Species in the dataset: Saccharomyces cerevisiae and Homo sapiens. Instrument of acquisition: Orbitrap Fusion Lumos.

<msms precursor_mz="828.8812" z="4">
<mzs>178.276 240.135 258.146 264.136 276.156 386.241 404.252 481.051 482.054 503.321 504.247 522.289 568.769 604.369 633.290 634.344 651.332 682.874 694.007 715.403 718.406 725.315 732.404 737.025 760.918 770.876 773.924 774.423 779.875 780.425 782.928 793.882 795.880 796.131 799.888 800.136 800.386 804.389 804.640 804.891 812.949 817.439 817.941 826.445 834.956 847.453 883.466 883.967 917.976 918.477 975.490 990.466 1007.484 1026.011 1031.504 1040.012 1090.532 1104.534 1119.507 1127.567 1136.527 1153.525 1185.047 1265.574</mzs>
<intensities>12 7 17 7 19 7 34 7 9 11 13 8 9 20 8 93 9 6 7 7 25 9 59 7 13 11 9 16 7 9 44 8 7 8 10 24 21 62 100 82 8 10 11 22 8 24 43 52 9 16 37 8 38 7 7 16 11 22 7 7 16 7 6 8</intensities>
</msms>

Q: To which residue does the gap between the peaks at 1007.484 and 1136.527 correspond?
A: Difference 129.043, in line with glutamate (E) (residue mass 129.043).

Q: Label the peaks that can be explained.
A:
mz,ion
276.156,y2 +EK
404.252,y3 +K
503.321,y4 +V
604.369,y5 +T
847.453,y7 +NE
1007.484,y8 +C[Carbamidomethyl]
504.247,y8²⁺
1136.527,y9 +E
568.769,y9²⁺
1265.574,y10 +E
633.290,y10²⁺
634.344,b11²⁺
682.874,b12²⁺ +P
732.404,b13²⁺ +V
782.928,b14²⁺ +T
522.289,b14³⁺
826.445,b15²⁺ +S
883.466,b16²⁺ +N
1153.525,b20²⁺
258.146,y2-H2O
386.241,y3-H2O
715.403,y6-H2O
990.466,y8-NH3
1119.507,y9-NH3
725.315,y12-H3PO4²⁺
773.924,b14-H2O²⁺
774.423,b14-NH3²⁺
817.439,b15-H2O²⁺
917.976,b17-H3PO4²⁺
975.490,b18-H3PO4²⁺
1040.012,b19-H3PO4²⁺
1104.534,b20-H3PO4²⁺
804.389,precursor-H3PO4⁴⁺
804.640,precursor-H3PO4⁴⁺ 13C
804.891,precursor-H3PO4⁴⁺ 13C2
817.941,b15-H2O²⁺ 13C
883.967,b16²⁺ 13C
918.477,b17-H3PO4²⁺ 13C

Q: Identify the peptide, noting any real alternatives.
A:
* TTPLRRPTETNPVTSNS[Phospho]DEEC[Carbamidomethyl]NETVKEK, probability 95%